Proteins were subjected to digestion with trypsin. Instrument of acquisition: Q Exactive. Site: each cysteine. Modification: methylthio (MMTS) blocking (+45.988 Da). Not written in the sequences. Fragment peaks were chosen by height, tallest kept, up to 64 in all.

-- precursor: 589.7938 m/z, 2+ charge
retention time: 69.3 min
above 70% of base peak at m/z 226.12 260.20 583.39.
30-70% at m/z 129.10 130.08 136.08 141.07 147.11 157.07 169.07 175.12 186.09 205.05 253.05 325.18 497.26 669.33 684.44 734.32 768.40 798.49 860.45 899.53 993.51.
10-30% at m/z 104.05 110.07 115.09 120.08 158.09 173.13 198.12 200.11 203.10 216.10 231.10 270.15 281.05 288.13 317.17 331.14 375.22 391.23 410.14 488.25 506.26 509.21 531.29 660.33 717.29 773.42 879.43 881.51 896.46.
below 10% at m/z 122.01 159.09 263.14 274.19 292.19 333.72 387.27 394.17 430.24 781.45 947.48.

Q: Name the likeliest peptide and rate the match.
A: ANPQVYMDIK
ID confidence: 90%

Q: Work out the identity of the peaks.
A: 147.11 (y1); 260.20 (y2); 375.22 (y3); 506.26 (y4); 669.33 (y5); 768.40 (y6); 896.46 (y7); 993.51 (y8); 497.26 (y8²⁺); 186.09 (b2); 879.43 (y7-NH3); 394.17 (b4-NH3); 158.09 (a2); 325.18 (internal PQV); 410.14 (internal YMD); 488.25 (internal PQVY); 509.21 (internal VYMD); 734.32 (internal PQVYMD); 104.05 (immonium M); 136.08 (immonium Y)

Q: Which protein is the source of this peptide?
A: Peptidyl-prolyl cis-trans isomerase E (PPIE, A0A8V0Z3A2), residues 138 to 147.

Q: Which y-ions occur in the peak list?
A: y1, y2, y3, y4, y5, y6, y7 and y8.